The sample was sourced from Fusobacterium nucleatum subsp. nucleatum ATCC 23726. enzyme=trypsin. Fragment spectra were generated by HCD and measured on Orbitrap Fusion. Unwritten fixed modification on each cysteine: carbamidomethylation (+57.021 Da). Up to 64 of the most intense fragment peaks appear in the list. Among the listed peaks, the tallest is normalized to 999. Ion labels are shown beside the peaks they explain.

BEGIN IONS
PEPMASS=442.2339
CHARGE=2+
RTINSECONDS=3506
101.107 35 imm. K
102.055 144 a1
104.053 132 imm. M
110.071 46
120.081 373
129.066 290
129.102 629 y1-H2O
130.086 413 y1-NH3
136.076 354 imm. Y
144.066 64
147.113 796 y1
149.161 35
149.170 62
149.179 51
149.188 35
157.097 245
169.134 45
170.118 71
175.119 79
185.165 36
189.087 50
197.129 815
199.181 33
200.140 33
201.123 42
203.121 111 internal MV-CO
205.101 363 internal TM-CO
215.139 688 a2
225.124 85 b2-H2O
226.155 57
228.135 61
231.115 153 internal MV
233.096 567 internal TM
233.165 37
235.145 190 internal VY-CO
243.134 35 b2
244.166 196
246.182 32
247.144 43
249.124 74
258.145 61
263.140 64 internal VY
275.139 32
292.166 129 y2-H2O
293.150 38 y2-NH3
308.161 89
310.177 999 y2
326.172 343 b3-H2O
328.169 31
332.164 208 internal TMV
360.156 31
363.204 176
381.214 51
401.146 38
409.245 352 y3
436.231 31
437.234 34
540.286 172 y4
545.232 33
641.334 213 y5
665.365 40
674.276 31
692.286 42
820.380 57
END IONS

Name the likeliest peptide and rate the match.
{"EITMVYK": "high, 99%"}